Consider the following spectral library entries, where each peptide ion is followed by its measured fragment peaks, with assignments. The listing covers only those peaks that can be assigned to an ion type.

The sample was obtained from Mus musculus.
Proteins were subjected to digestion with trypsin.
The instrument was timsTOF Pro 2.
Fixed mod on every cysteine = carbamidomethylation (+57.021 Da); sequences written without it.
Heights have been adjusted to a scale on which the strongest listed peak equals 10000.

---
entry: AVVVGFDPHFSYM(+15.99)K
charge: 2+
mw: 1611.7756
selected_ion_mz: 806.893
mz_values: [925.424,861.430,1244.538,1180.544,270.178,544.243,691.304,1343.615,419.193,622.777,673.308,469.216,672.308,369.252,721.841,341.254,1040.441,1226.536,382.184,1187.516,535.231,1279.614,573.346,627.317,663.797,712.829]
intensity_values: [10000,4741,3523,2715,2632,2249,1570,1492,1207,1191,1130,1047,984,979,845,818,725,632,606,560,534,477,435,435,399,394]
ion: ["y7","y7-CH4SO","y10","y10-CH4SO","b3","y4","y5","y11","internal VGFD","y10++","y5-H2O","internal PHFS","y11++","b4","y12++","a4","y8","y10-H2O","internal PHF","y9","internal HFSY","y11-CH4SO","b6","y5-CH4SO","y11-NH3++","y12-H2O++"]
Conf.: 99%

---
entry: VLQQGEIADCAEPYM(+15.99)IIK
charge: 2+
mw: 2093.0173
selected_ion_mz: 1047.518
mz_values: [780.433,941.436,768.424,1326.614,469.275,1255.567,1439.689,1038.508,932.930,655.348,909.475,1315.609,839.457,341.214,638.304,1314.597,751.393,868.880,1122.525,1114.511]
intensity_values: [10000,6535,6296,5743,4246,3660,3602,3326,3291,3002,2727,2462,1934,1692,1669,1565,1404,1185,1163,1139]
ion: ["y6","y16++","b7","y11","b4","y10","y12","parent-H2O++","y16-NH3++","b6","y7","b12 isotope","b8","b3","b6-NH3","b12","b7-NH3","y15-NH3++","y9-H2O","b10"]
Conf.: 99%

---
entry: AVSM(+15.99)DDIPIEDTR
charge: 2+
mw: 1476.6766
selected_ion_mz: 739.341
mz_values: [730.371,1073.520,958.444,635.225,276.169,387.165,654.283,958.473]
intensity_values: [10000,951,941,894,768,711,643,528]
ion: ["y6","y9","b9","b6","y2","b4-H2O","y11++","y8"]
Conf.: 99%

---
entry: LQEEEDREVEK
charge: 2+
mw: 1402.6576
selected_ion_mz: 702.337
mz_values: [1162.520,581.764,645.796,637.274,1033.493,1257.555,242.146,904.425,1001.457,775.391,375.226,258.140,387.149,487.249,225.121,1011.449,1273.564,693.815,1016.468,1128.526,744.293,564.760,660.366,1029.440,1100.516]
intensity_values: [10000,6325,5521,4479,4348,4022,3783,3218,2978,2912,2717,2673,2108,1957,1913,1870,1826,1782,1782,1717,1673,1565,1413,1413,1391]
ion: ["y9","y9++","y10++","y10-NH3++","y8","b10","b2","y7","a8","y6","y3","y2-H2O","internal QEE","y4-NH3","b2-NH3","b8-H2O","y10-NH3","parent-NH3++","y8-NH3","b9","b6","b9++","y5","b8","a9"]
Conf.: 99%

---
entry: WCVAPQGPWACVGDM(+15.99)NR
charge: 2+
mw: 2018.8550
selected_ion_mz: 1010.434
mz_values: [752.326,446.187,1503.647,289.158,517.222,608.240,1002.429,1153.527,1221.518,787.840,867.359,1001.928,515.209,347.113,637.306,1278.547,917.388,614.274]
intensity_values: [10000,9691,8439,5910,5457,5115,4547,4378,4007,3268,2984,2984,2642,2273,2273,2245,2189,2160]
ion: ["y13++","b3","y13","y2","b4","y5","parent-NH3++ isotope","b10","y10","y14++","y7","parent-NH3++","internal PWAC","b2","internal PQGPWA","y11","y16++","b5"]
Conf.: 99%

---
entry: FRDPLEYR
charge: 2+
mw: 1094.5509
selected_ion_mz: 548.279
mz_values: [677.358,338.180,419.200,758.386,792.388,601.341,629.336,730.390,287.147,474.746,539.766,921.448,401.194,340.186,775.365,893.450,516.261,580.308,931.455,774.376]
intensity_values: [10000,6165,4591,4429,3326,2885,2001,1862,1540,1205,753,726,683,669,589,569,539,515,455,402]
ion: ["y5","y2","b3","b6","y6","a5","b5","a6","b2-NH3","y7++","parent-NH3++","b7","b3-H2O","internal PLE","y6-NH3","a7","b4","y4","y7-NH3","y6-H2O"]
Conf.: 99%